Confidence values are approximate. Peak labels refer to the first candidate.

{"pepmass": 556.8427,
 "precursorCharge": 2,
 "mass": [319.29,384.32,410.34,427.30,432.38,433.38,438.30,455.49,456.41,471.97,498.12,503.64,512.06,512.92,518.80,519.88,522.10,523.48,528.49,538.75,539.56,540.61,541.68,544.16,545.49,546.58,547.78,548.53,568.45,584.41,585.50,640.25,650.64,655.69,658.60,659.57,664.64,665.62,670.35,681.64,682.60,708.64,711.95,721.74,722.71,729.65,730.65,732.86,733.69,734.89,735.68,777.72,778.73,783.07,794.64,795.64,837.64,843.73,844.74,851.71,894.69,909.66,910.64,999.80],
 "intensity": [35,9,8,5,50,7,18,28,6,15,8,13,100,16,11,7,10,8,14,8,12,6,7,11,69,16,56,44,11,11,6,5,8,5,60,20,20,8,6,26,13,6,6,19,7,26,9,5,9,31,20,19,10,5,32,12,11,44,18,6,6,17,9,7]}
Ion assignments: y3 319.29 | y4 432.38 | y5 545.49 | y6 658.60 | y7 729.65 | y8 843.73 | y9 2+ 471.97 | y10 999.80 | b4 384.32 | b5 455.49 | b6 568.45 | b7 681.64 | b8 794.64 | b9 851.71 | y5-NH3 528.49 | b5-NH3 438.30 | b7-NH3 664.64 | b8-NH3 777.72 | prec-H2O 2+ 547.78 | y4 isotope 433.38 | b5 isotope 456.41 | y5 isotope 546.58 | y6 isotope 659.57 | b7-NH3 isotope 665.62 | b7 isotope 682.60 | y7 isotope 730.65 | b8-NH3 isotope 778.73 | b8 isotope 795.64 | y8 isotope 844.74
Sequence: LGVNALILGSR
Assignment confidence: confident
Elemental formula: C49H89N15O14
Precursor mass error: -0.4 ppm
Intensity explained: 59%
Backbone bonds with an ion: 9 of 10
Measured neutral mass: 1111.671 Da

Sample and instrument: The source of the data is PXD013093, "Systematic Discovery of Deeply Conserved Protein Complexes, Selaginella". Sample species: Selaginella moellendorffii. The sample: run type: fraction series; material: green tissue; extract: native protein extract, size exclusion chromatography; fraction: SEC fraction 23. Protease: trypsin. Source instrument: Orbitrap Fusion Lumos. Expect fragment mass errors of up to 0.5 m/z.